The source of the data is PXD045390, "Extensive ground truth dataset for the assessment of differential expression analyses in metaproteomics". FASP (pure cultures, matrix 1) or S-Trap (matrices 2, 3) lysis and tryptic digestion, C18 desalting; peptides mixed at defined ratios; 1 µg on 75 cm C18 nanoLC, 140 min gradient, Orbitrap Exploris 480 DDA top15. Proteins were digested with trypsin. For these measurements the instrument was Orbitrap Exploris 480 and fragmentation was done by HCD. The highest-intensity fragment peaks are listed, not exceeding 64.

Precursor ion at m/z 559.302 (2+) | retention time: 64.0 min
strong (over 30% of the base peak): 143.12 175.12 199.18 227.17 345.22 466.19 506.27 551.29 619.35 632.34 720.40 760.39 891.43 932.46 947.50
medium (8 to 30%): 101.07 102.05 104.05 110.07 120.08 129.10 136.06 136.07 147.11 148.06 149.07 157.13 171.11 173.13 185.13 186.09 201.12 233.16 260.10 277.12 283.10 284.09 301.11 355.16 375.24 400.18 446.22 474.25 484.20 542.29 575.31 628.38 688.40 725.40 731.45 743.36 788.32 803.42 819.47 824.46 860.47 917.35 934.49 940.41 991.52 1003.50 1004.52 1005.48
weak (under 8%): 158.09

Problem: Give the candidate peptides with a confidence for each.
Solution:
  ILMQGAEISR, probability 0.99

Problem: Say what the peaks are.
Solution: imm Q at 101.07, imm E at 102.05, imm M at 104.05, y(1)-NH3 at 158.09, y(1) at 175.12, a(2) at 199.18, b(2) at 227.17, y(3) at 375.24, y(8)²⁺ at 446.22, y(5) at 575.31, y(6) at 632.34, y(7) at 760.39, y(8) at 891.43, y(9) at 1004.52
Looks chimeric with: QGDVTLPAYR, charge 2, m/z 560.29; its peaks: b(2) at 186.09, b(3) at 301.11, b(4) at 400.18, y(4) at 506.27, y(5) at 619.35, y(6) at 720.40, y(7) at 819.47, y(8) at 934.49, y(9) at 991.52